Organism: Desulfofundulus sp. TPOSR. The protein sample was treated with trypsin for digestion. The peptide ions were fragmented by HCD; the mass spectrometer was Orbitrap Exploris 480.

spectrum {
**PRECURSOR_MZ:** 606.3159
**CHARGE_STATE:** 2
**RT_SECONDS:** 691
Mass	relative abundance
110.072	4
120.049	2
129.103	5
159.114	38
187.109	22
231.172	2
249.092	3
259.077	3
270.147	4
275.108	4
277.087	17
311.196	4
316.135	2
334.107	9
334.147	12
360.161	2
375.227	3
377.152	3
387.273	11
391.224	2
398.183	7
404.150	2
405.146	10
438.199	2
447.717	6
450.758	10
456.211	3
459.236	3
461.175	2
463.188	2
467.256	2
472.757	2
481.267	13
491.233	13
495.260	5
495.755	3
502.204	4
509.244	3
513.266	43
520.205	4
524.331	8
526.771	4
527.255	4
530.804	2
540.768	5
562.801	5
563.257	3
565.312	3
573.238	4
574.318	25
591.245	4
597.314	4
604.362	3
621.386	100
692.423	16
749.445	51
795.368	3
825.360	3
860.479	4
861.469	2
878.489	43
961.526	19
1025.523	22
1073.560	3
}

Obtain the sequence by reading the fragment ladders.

Precursor: m/z 606.3159; charge: 2+; neutral mass: 1210.617 Da.

Beginning at water plus a proton (19.018), read the y ions from the C-terminus:
y2 231.172: +212.154 = a gap, perhaps L/I + V
y3 387.273: +156.101 = R
y4 524.331: +137.058 = H
y5 621.386: +97.055 = P
y6 692.423: +71.037 = A
y7 749.445: +57.022 = G
y8 878.489: +129.044 = E
y9 1025.523: +147.034 = M(+15.99)
Beyond the last y ion, up to the whole peptide (MH+): 186.10 = a gap, perhaps S + V

The b series goes from the N-terminus, and its starting value is a proton (1.007):
b2 187.109: +186.102 = a gap, perhaps S + V
b3 334.147: +147.038 = M(+15.99)
b4 463.188: +129.041 = E
b5 520.205: +57.017 = G
b6 591.245: +71.040 = A
b8 825.360: +234.115 = a gap, perhaps A + Y, or F + S, or H + P
MH+ - H2O - last b ion: 368.25 = an unresolved gap

Reading, N- to C-terminus: <186.102>M[Oxidation]EGAPHR<212.154> (unresolved stretches are given as masses).

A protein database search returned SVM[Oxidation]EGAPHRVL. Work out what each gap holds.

186.102 Da is SV, whose residues add up to 186.100.
212.154 Da is VL, whose residues add up to 212.152.
Its calculated mass is 1210.613 Da, and the precursor gives 1210.617.

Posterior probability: 99%
Interpreted peaks: 621.386: y5; 749.445: y7; 878.489: y8; 513.266: y9(2+); 159.114: a2; 574.318: prec-CH4SO(2+); 1025.523: y9; 187.109: b2; 961.526: y9-CH4SO; 277.087: internal M[Oxidation]E; 692.423: y6; 481.267: y9-CH4SO(2+); 491.233: b9(2+); 334.147: b3; 387.273: y3; 405.146: internal M[Oxidation]EGA; 334.107: internal M[Oxidation]EG; 524.331: y4; 540.768: b10(2+); 562.801: y10(2+); 573.238: b6-H2O; 520.205: b5; 311.196: y5(2+); 502.204: b5-H2O; 860.479: y8-H2O; 591.245: b6; 597.314: prec-H2O(2+); 110.072: immonium H; 270.147: b3-CH4SO; 259.077: internal M[Oxidation]E-H2O; 249.092: internal M[Oxidation]E-CO; 825.360: b8; 375.227: y7(2+); 456.211: b5-CH4SO; 604.362: y5-NH3; 530.804: y10-CH4SO(2+); 463.188: b4; 861.469: y8-NH3; 316.135: b3-H2O; 231.172: y2; 391.224: internal PHR